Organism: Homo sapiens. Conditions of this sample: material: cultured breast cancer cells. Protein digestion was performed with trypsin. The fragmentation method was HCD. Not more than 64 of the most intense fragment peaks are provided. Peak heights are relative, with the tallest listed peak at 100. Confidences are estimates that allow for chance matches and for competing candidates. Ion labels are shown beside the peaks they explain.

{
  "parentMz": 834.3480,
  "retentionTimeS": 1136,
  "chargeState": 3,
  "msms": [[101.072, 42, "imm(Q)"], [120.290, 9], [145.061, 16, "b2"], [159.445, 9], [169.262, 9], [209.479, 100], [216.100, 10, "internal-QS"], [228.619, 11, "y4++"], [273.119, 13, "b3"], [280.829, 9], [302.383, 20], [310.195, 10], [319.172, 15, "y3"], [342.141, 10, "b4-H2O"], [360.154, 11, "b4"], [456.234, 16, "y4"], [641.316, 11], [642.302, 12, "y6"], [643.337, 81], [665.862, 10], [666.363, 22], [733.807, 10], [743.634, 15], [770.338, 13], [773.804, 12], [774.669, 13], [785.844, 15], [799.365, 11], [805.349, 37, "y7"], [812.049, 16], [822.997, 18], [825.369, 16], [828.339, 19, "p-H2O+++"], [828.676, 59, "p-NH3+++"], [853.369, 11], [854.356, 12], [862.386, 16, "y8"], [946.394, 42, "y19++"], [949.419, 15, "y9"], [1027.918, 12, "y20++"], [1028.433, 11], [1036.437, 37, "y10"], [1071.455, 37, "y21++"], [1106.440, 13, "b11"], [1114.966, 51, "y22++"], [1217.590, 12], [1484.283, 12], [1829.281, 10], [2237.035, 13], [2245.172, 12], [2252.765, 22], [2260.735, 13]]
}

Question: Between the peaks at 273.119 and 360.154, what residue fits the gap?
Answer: The gap amounts to 87.035; the matching residue is serine (S) at residue mass 87.032.

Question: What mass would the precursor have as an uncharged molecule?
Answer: Computed: 2500.022 Da. Method: (m/z − 1.00728) × 3.

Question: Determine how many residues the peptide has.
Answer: 25 residues in total.

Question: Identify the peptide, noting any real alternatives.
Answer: SGQSSYGQHSSGSSQSSGYGQ(+0.98)HGSR (99%)

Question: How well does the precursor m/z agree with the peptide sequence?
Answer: Referenced to the computed m/z of 834.3485, the error is -0.6 ppm.